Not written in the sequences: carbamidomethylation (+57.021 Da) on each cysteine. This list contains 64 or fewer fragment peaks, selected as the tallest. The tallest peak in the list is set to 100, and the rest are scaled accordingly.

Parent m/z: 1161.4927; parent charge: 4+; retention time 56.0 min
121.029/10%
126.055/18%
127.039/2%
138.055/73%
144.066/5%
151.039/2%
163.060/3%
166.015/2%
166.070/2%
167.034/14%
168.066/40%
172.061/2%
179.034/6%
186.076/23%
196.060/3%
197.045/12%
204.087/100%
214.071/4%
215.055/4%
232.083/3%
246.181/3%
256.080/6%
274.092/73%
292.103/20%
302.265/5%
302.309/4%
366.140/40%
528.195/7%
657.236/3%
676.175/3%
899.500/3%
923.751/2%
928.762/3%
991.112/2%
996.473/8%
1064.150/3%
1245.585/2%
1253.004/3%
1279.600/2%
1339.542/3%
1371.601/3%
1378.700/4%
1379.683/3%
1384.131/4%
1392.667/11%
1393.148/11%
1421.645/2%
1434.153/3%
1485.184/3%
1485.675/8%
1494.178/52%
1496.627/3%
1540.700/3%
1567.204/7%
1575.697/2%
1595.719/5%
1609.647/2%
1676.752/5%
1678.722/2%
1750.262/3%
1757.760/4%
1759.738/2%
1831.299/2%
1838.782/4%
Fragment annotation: -
Best match: unidentified
Neutral mass: 4641.942 Da

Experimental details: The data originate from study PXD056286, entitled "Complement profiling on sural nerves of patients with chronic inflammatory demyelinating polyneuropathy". Biological source: Homo sapiens. Sample details: material: sural nerve. Protease used: trypsin. Data were collected with HCD fragmentation on Q Exactive HF.